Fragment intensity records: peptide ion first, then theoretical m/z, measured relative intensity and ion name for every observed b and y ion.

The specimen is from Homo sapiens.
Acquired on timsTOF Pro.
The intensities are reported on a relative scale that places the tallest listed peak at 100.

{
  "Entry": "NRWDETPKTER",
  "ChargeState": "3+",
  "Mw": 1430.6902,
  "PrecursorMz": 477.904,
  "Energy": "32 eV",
  "ms2": [[271.151,80,"b2"],[304.162,44,"y2"],[405.209,53,"y3"],[533.304,58,"y4"],[572.258,100,"b4"],[629.297,74,"b10++"],[630.357,69,"y5"],[659.331,66,"y10++"],[701.300,54,"b5"],[731.405,49,"y6"],[802.348,100,"b6"]]
}

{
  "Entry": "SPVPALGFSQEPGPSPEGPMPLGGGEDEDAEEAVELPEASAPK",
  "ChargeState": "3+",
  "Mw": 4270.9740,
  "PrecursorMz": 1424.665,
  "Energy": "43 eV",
  "ms2": [[284.160,77,"b3"],[699.367,47,"y7"],[941.494,83,"y9"],[1040.562,28,"y10"],[1155.535,82,"y23++"],[1267.632,88,"b13"],[1503.182,57,"y30++"],[1580.219,100,"y32++"]]
}

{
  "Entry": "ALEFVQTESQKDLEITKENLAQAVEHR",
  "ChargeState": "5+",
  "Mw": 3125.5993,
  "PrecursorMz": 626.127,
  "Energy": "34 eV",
  "ms2": [[405.714,72,"y7++"],[441.220,45,"y3"],[540.289,37,"y4"],[560.308,52,"b5"],[611.326,62,"y5"],[739.385,50,"y6"],[789.414,66,"b7"],[810.422,33,"y7"],[916.967,97,"b16++"],[923.506,43,"y8"],[997.537,100,"y17++"],[1166.591,46,"y10"],[1294.686,8,"y11"]]
}

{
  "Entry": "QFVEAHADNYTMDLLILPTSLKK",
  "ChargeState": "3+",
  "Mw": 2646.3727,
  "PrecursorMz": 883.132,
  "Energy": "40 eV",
  "ms2": [[138.108,9,"y2++"],[506.728,85,"b9++"],[506.842,73,"y9++"],[576.372,48,"y5"],[588.259,93,"b10++"],[673.424,100,"y6"],[761.817,79,"b13++"],[786.508,51,"y7"],[818.359,82,"b14++"],[899.592,76,"y8"],[1012.677,64,"y9"],[1186.630,66,"y21++"],[1240.787,11,"y11"],[1276.559,47,"b11"],[1407.600,49,"b12"]]
}

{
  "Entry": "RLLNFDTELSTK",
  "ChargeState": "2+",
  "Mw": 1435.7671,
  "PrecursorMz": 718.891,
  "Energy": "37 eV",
  "ms2": [[248.160,98,"y2"],[335.193,100,"y3"],[448.277,95,"y4"],[577.319,70,"y5"],[678.367,50,"y6"],[759.415,58,"b6"],[860.462,85,"b7"],[940.462,91,"y8"],[989.505,59,"b8"],[1102.589,98,"b9"],[1189.621,75,"b10"]]
}

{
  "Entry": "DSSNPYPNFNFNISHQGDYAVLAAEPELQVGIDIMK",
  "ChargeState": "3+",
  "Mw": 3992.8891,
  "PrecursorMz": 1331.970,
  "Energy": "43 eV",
  "ms2": [[278.153,42,"y2"],[501.194,13,"b5"],[506.264,100,"y4"],[621.842,66,"y11++"],[676.370,34,"y6"],[903.497,12,"y8"],[1022.421,31,"b9"],[1134.983,47,"b20++"],[1241.059,48,"b22++"],[1242.676,31,"y11"],[1312.096,77,"b24++"]]
}